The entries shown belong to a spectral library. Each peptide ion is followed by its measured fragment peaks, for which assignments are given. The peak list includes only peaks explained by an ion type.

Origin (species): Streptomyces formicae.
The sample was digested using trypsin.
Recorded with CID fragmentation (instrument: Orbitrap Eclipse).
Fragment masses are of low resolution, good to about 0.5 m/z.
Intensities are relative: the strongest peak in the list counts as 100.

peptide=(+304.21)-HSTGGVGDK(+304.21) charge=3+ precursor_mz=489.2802
344.2 7 b4^2
372.7 47 b5^2
422.2 92 b6^2
442.3 10 b1
450.7 32 b7^2
451.3 52 y1
483.4 46 precursor-H2O^3
508.2 23 b8^2
529.3 6 b2
566.3 25 y2
567.3 10 y2 isotope
623.4 100 y3
624.4 44 y3 isotope
Chance of being right: 0.99

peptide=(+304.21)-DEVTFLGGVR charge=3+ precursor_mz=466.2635
175.2 2 y1
251.2 4 y5^2
324.7 17 y6^2
331.2 16 y3
375.2 26 y7^2
388.2 100 y4
389.2 9 y4 isotope
439.7 50 b5-H2O^2
448.7 25 b5^2
460.3 17 precursor-H2O^3
496.3 3 b6-H2O^2
501.3 26 y5
502.4 5 y5 isotope
505.3 94 b6^2
533.8 21 b7^2
549.3 7 b2
611.9 3 b9^2
648.4 23 y6 or b3
749.5 16 y7 or b4
896.5 16 b5
897.5 4 b5 isotope
Chance of being right: 0.99

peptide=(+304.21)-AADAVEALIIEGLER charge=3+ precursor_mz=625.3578
304.2 18 y2
417.3 13 y3
418.3 5 y3 isotope
456.3 6 y4-H2O
466.8 65 b7^2
474.3 100 y4
475.3 35 y4 isotope
498.3 12 y9-H2O^2
523.3 96 b8^2
579.8 93 b9^2
603.4 44 y5
604.4 20 y5 isotope
633.4 6 b4
636.4 39 b10^2
698.4 3 y6-H2O
700.9 35 b11^2
716.4 51 y6
729.9 34 b12^2
732.5 6 b5
786.5 40 b13^2
829.5 30 y7
850.9 12 b14^2
861.4 3 b6
932.5 8 b7
933.5 5 b7 isotope
942.6 5 y8
1045.6 6 b8
Chance of being right: 0.99